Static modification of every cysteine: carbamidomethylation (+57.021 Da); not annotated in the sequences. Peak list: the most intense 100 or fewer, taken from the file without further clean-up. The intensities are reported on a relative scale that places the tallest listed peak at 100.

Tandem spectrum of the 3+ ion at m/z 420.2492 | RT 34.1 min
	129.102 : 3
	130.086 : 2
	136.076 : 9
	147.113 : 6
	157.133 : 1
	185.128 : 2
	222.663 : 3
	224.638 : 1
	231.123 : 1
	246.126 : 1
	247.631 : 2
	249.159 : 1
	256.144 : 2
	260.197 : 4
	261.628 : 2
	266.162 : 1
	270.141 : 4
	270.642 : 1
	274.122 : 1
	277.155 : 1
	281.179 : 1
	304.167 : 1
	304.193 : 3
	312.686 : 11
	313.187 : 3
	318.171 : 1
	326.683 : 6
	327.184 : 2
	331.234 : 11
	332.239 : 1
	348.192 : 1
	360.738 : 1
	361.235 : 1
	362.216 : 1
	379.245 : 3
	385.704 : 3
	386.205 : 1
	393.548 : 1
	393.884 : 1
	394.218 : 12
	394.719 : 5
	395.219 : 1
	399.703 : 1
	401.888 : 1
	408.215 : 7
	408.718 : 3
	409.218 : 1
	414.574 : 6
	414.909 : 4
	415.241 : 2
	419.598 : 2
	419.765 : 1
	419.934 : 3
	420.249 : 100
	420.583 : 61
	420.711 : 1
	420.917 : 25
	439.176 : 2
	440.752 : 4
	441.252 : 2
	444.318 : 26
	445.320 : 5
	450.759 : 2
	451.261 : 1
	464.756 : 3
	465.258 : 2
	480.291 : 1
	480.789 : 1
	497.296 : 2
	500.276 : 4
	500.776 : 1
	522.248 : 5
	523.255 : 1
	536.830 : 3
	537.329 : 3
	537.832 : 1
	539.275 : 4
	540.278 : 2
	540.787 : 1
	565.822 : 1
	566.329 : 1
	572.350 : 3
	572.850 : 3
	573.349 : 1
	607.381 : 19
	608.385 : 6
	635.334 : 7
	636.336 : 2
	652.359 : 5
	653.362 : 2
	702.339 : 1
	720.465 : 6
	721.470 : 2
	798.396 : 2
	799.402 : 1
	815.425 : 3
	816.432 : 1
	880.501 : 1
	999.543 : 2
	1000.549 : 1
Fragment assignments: {"129.102": "y1-H2O", "130.086": "y1-NH3", "136.076": "imm. Y", "147.113": "y1", "157.133": "int. LA-CO", "185.128": "int. LA", "222.663": "y4(2+)", "246.126": "int. LC-CO", "249.159": "int. LY-CO", "260.197": "y2", "261.628": "b4-NH3(2+)", "266.162": "b2", "270.141": "b4(2+)", "270.642": "b4(2+) M+1", "274.122": "int. LC", "277.155": "int. LY", "304.193": "y5(2+)", "318.171": "b5-NH3(2+)", "326.683": "b5(2+)", "327.184": "b5(2+) M+1", "331.234": "y3", "332.239": "y3 M+1", "348.192": "int. YLA", "360.738": "y6(2+)", "361.235": "b3-H2O", "362.216": "b3-NH3", "379.245": "b3", "399.703": "b6-NH3(2+)", "408.215": "b6(2+)", "408.718": "b6(2+) M+1", "409.218": "b6(2+) M+2", "414.574": "precursor-NH3(3+)", "414.909": "precursor-NH3(3+) M+1", "415.241": "precursor-NH3(3+) M+2", "420.249": "precursor(3+)", "420.583": "precursor(3+) M+1", "420.917": "precursor(3+) M+2", "440.752": "y7(2+)", "441.252": "y7(2+) M+1", "444.318": "y4", "445.320": "y4 M+1", "464.756": "b7(2+)", "465.258": "b7(2+) M+1", "497.296": "y8(2+)", "500.276": "b8(2+)", "500.776": "b8(2+) M+1", "522.248": "b4-NH3", "523.255": "b4-NH3 M+1", "539.275": "b4", "540.278": "b4 M+1", "565.822": "y9(2+)", "566.329": "y9(2+) M+1", "607.381": "y5", "608.385": "y5 M+1", "635.334": "b5-NH3", "636.336": "b5-NH3 M+1", "652.359": "b5", "653.362": "b5 M+1", "720.465": "y6", "721.470": "y6 M+1", "798.396": "b6-NH3", "799.402": "b6-NH3 M+1", "815.425": "b6", "816.432": "b6 M+1", "880.501": "y7", "999.543": "b8", "1000.549": "b8 M+1"}
Shortlist: {"KHLCLYLALK": "99%"}
Formula: C59H99N15O13S; Calculated monoisotopic mass: 1257.7267 Da; Matched intensity: 84%

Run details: The method of fragmentation was HCD. No biological sample was used; the peptides were synthesised.